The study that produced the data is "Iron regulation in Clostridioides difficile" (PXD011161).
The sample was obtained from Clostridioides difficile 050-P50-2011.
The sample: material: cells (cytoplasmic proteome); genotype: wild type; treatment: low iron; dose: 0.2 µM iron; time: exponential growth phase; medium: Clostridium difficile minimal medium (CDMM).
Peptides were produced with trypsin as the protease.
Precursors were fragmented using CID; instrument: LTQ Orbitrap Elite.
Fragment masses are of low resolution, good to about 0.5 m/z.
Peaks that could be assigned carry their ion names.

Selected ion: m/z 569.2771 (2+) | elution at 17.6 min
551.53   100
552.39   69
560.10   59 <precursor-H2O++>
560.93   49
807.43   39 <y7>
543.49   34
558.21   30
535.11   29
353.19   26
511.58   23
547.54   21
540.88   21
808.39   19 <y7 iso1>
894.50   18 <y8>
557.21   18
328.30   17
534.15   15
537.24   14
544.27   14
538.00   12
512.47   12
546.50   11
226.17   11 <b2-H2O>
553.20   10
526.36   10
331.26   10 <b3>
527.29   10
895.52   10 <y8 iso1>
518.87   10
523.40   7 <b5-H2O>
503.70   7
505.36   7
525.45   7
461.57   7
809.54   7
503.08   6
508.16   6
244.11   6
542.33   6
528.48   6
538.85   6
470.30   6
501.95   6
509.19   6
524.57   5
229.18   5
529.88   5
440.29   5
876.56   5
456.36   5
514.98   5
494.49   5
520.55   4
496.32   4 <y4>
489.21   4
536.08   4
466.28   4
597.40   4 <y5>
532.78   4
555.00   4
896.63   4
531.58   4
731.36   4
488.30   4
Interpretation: DKSPLTSM(ox)DK
ID confidence: 0.98
Formula: C46H80N12O19S; Precursor mass error: +1.1 ppm; Matched intensity: 20%; Bond coverage: 4 of 9; Precursor neutral mass: 1136.540 Da; Stretches of unproven order: D1-K2, P4-L5, S7-K10